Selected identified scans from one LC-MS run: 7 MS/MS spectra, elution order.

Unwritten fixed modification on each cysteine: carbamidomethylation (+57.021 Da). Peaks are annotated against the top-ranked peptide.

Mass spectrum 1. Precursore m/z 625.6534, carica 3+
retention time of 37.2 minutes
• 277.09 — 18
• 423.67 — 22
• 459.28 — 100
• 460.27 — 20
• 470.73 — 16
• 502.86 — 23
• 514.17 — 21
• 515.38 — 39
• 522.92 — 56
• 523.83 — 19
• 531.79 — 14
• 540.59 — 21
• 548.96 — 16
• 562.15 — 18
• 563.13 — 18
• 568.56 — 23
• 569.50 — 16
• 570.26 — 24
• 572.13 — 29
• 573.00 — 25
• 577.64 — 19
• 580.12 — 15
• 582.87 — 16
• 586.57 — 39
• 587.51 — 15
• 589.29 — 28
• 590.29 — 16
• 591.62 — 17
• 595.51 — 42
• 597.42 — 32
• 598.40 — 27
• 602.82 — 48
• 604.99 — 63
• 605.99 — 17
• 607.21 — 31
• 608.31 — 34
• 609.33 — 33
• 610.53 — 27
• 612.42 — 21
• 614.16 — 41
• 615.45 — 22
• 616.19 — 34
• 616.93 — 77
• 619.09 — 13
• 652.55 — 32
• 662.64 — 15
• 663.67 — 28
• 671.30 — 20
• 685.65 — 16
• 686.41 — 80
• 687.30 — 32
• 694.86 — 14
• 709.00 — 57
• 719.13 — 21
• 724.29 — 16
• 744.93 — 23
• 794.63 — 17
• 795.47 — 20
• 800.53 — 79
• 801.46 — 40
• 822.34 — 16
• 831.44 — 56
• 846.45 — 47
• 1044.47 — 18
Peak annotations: y4 at 459.28, y7 +GGI at 686.41, y8 +C at 846.45, y10 +PT at 1044.47, y10^2 at 522.92, y11^2 +C at 602.82, b6 at 570.26, b7 +T at 671.30, b8 +C at 831.44, b10^2 +PT at 515.38, b11^2 +C at 595.51, b13^2 +GG at 652.55, b14^2 +I at 709.00, y4 M+1 at 460.27, y7 M+1 at 687.30
Rank 1: KGSSPITCPTCGGIGQVR
Est. probability: 0.90
Intensity explained: 35%
Backbone bonds with an ion: 7 of 17
Order taken from the database: K1-I6, P9-T10, G15-R18

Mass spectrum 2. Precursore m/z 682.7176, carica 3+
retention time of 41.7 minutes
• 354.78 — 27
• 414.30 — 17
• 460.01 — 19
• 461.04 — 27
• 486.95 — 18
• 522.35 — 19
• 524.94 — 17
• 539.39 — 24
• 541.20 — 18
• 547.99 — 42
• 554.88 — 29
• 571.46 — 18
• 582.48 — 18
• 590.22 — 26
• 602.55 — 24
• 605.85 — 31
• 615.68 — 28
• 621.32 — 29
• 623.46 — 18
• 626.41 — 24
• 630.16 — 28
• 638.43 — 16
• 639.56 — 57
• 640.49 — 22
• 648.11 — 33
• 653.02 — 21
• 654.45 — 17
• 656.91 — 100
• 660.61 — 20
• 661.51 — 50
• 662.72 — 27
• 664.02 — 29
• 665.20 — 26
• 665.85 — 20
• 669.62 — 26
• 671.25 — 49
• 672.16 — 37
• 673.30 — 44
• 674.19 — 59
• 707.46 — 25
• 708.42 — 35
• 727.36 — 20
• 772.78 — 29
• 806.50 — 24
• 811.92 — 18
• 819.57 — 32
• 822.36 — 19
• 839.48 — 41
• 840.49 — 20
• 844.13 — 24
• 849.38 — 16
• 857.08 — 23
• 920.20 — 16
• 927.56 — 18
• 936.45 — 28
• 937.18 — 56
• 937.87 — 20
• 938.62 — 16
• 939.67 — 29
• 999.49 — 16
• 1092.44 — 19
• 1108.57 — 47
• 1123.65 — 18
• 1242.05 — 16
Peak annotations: y5 at 621.32, y7 +KG at 806.50, y10 +STN at 1108.57, b7 at 639.56, b10 +SIV at 938.62, b19^2 at 936.45, b8-18 at 708.42, b17-18^2 at 819.57, b10-18^2 or y8^2 at 461.04, y4 or b6-18 at 522.35, y10^2 or b12-18^2 at 554.88, b7 M+1 at 640.49
Rank 1: VRGGLGVSIVSTNKGVMTDR
Est. probability: 0.90
Intensity explained: 21%
Backbone bonds with an ion: 5 of 19
Order taken from the database: V1-V7, S8-V10, S11-N13, K14-G15, V16-D19

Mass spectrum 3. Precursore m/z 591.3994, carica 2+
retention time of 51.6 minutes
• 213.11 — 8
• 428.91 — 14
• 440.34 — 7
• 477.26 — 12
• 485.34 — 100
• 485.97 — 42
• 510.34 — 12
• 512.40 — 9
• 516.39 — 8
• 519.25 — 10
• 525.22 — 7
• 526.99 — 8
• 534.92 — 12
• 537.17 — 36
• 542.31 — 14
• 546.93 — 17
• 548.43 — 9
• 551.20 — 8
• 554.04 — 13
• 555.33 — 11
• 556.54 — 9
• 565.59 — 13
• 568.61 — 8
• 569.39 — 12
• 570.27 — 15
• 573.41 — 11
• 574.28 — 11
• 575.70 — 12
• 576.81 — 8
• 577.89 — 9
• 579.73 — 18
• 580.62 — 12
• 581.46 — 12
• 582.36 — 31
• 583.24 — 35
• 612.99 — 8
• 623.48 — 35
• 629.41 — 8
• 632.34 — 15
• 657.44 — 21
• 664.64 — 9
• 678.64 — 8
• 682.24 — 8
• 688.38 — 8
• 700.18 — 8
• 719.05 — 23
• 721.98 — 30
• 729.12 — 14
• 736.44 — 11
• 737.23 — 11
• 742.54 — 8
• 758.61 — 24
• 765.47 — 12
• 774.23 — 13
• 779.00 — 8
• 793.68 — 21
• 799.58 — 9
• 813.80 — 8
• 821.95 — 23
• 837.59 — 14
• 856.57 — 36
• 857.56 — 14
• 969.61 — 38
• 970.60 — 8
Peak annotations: y5 at 629.41, y6 +L at 742.54, y7 +G at 799.58, y8 +G at 856.57, y8^2 at 428.91, y9 +I at 969.61, y9^2 at 485.34, y10^2 +V at 534.92, b2 +LV at 213.11, b5 +IGG at 440.34, precursor-18^2 at 582.36, precursor-17^2 at 583.24, y8 M+1 at 857.56, y9 M+1 at 970.60
Rank 1: LVIGGLNLVKR
Est. probability: 0.99
Intensity explained: 32%
Backbone bonds with an ion: 6 of 10
Order taken from the database: N7-R11

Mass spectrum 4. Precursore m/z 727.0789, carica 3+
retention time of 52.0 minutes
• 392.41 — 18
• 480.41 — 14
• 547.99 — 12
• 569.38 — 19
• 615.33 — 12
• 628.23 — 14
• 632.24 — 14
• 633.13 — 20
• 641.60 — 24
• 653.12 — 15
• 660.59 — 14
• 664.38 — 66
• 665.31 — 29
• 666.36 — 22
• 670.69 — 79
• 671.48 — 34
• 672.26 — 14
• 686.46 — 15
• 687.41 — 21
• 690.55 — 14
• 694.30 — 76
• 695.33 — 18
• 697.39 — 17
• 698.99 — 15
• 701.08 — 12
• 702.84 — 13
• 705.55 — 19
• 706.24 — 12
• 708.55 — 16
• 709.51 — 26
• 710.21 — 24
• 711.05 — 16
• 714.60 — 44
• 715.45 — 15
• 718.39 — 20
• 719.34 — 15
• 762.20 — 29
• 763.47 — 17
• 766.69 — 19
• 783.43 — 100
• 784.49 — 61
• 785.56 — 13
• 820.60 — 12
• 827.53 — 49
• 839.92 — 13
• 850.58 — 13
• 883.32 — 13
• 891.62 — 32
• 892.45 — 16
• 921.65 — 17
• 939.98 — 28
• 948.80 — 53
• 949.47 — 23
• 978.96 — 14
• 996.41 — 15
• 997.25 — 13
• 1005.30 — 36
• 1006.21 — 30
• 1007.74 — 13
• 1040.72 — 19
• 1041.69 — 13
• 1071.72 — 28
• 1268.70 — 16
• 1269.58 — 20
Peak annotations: y6 at 615.33, y7 +A at 686.46, y8 +P at 783.43, y8^2 at 392.41, y12^2 at 641.60, y13^2 +E at 706.24, y16^2 +EEL at 891.62, y17^2 +N at 948.80, y18^2 +L at 1005.30, y18^3 at 670.69, y19^3 +A at 694.30, b11 at 1268.70, b12^2 +K at 698.99, y19^2 or y10 at 1040.72, y8 M+1 at 784.49
Rank 1: VALNEELEKIEKPAGISNPK
Est. probability: 0.99
Intensity explained: 37%
Backbone bonds with an ion: 10 of 19
Order taken from the database: E5-L7, K9-E11, G15-K20

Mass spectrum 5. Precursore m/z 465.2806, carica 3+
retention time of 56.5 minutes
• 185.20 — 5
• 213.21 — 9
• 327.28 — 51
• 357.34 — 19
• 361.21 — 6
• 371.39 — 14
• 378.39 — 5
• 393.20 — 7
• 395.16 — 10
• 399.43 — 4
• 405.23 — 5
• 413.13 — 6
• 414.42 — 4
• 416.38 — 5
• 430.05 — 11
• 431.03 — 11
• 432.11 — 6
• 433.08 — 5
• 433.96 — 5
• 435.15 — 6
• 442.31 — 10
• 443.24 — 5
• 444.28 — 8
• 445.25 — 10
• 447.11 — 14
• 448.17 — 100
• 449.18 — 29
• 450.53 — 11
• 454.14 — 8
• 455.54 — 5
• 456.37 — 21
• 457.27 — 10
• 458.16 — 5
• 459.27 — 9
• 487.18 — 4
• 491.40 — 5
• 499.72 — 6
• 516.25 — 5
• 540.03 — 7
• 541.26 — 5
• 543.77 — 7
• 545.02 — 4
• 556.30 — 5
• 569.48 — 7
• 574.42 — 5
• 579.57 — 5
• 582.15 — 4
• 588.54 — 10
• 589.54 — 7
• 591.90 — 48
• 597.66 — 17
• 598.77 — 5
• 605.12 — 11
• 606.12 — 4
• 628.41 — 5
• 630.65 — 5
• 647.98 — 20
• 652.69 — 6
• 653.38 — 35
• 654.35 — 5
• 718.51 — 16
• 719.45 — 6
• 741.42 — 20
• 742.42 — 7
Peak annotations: y3 +VFK at 393.20, y4 +Y at 556.30, y5 +P at 653.38, y5^2 at 327.28, y10^2 at 597.66, y11^2 +T at 647.98, b6 at 628.41, b7 +I at 741.42, b7^2 at 371.39, y10-18^2 at 588.54, y5 M+1 at 654.35, b7 M+1 at 742.42
Rank 1: VTEKLGIPYVFK
Est. probability: 0.99
Intensity explained: 27%
Backbone bonds with an ion: 6 of 11
Order taken from the database: E3-G6, V10-K12

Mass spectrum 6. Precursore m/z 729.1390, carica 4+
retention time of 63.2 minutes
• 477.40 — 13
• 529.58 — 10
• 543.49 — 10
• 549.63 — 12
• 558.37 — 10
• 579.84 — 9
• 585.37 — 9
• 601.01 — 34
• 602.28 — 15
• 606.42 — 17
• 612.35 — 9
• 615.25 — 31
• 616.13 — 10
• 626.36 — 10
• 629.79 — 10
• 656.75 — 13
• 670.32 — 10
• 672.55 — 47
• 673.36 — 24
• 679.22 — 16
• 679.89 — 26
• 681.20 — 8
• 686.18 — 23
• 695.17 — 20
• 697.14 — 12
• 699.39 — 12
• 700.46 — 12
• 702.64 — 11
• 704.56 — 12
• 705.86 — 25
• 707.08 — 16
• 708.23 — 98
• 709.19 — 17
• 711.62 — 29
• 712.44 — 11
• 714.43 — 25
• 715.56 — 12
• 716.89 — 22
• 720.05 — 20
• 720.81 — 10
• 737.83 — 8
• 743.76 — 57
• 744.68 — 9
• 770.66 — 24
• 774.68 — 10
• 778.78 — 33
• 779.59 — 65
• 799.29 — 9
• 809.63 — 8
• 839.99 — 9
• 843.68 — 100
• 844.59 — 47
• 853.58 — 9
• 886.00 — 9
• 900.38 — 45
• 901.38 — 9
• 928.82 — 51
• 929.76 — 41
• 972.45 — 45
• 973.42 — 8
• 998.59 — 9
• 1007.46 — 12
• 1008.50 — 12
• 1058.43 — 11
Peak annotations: y16^2 at 708.23, y18^2 +AA at 778.78, y19^2 +E at 843.68, y21^2 +GI at 928.82, y22^2 +S at 972.45, y23^2 +A at 1007.46, b8 at 799.29, b12^2 at 558.37, b13^2 or y14^2 at 615.25, y17^2 or y25^3 at 743.76, b9 or y20^2 at 900.38, b11 or y24^2 at 1058.43
Rank 1: AAKQASEITASGIEAAANAAGQAAAQAASGKK
Est. probability: 0.90
Intensity explained: 36%
Backbone bonds with an ion: 8 of 31
Order taken from the database: A1-I8, A17-K32

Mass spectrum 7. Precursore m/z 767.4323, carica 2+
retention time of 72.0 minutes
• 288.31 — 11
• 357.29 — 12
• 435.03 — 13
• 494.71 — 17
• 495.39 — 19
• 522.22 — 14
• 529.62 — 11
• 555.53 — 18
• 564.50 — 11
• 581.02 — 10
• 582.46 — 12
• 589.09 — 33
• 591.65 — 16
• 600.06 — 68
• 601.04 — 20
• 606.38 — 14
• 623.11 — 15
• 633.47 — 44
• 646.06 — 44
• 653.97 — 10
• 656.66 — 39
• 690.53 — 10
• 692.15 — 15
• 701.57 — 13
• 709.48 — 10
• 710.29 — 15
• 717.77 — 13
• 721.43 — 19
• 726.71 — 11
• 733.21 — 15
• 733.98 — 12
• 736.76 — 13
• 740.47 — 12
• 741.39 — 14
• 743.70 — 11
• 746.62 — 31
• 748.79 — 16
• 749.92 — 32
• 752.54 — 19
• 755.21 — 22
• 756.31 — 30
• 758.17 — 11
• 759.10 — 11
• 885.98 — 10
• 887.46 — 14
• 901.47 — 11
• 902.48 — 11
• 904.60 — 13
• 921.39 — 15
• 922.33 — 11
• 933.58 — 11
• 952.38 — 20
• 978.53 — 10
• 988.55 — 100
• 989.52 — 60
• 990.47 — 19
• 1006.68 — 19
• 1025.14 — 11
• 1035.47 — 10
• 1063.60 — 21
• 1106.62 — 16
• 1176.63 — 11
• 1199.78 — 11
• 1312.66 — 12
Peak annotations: y5 at 633.47, y6 +L at 746.62, y8 +GV at 902.48, y10 +GM(+15.99) at 1106.62, b9 at 901.47
Rank 1: TNLVGM(+15.99)GVLPLEFK
Est. probability: 0.90
Intensity explained: 9%
Backbone bonds with an ion: 4 of 13
Order taken from the database: T1-V4, G5-M6, G7-V8, P10-K14

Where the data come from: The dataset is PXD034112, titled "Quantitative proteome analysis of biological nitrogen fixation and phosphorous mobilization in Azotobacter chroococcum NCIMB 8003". The sample: organism: Azotobacter chroococcum; strain: NCIMB 8003; material: cells. Digest: trypsin. Spectra were recorded on Orbitrap Fusion using CID fragmentation. Low-resolution MS/MS; allow 0.5 m/z on fragment masses.